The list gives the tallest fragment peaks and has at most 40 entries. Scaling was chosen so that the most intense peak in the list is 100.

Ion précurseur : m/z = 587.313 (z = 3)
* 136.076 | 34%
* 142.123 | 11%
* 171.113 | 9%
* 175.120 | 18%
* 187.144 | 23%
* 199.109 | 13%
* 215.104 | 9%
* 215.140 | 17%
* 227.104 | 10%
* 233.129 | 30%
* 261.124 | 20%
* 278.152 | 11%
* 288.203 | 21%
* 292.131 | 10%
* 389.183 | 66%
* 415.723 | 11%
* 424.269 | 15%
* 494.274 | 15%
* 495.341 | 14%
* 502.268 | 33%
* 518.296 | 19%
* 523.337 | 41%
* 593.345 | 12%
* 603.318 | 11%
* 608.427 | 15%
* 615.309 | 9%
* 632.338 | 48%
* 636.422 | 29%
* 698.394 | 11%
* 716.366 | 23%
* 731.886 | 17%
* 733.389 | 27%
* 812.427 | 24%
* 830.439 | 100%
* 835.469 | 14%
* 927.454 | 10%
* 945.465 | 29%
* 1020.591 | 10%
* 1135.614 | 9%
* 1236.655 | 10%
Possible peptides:
- LTPYQLVDPTNTELR (99%)
PTMs: none
Formula: C78H126N20O26
Monoisotopic mass: 1758.9152 Da
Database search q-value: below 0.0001
Protein's organism: Gibberella zeae
Residues the ladder does not order: L1-T2, P3-Q5, L6-V7, T12-E13
Fragment assignments:
* 136.076 | 34% [imm(Y)]
* 142.123 | 11% [?]
* 171.113 | 9% [int(TP-CO)]
* 175.120 | 18% [y1]
* 187.144 | 23% [a2]
* 199.109 | 13% [int(TP)]
* 215.104 | 9% [int(VD)]
* 215.140 | 17% [b2]
* 227.104 | 10% [?]
* 233.129 | 30% [int(PY-CO)]
* 261.124 | 20% [int(PY)]
* 278.152 | 11% [?]
* 288.203 | 21% [y2]
* 292.131 | 10% [int(YQ)]
* 389.183 | 66% [int(PYQ)]
* 415.723 | 11% [y7++]
* 424.269 | 15% [?]
* 494.274 | 15% [?]
* 495.341 | 14% [?]
* 502.268 | 33% [int(PYQL)]
* 518.296 | 19% [y4]
* 523.337 | 41% [?]
* 593.345 | 12% [?]
* 603.318 | 11% [b5]
* 608.427 | 15% [?]
* 615.309 | 9% [y5-NH3]
* 632.338 | 48% [y5]
* 636.422 | 29% [?]
* 698.394 | 11% [b6-H2O]
* 716.366 | 23% [y6-NH3]
* 731.886 | 17% [?]
* 733.389 | 27% [y6]
* 812.427 | 24% [y7-H2O]
* 830.439 | 100% [y7]
* 835.469 | 14% [?]
* 927.454 | 10% [y8-H2O]
* 945.465 | 29% [y8]
* 1020.591 | 10% [?]
* 1135.614 | 9% [?]
* 1236.655 | 10% [?]

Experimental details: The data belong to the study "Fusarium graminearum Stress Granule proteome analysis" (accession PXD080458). The material is from Fusarium graminearum. Sample details: extract: stress granule-enriched fraction. The proteins were cleaved with trypsin. MS instrument: Q Exactive.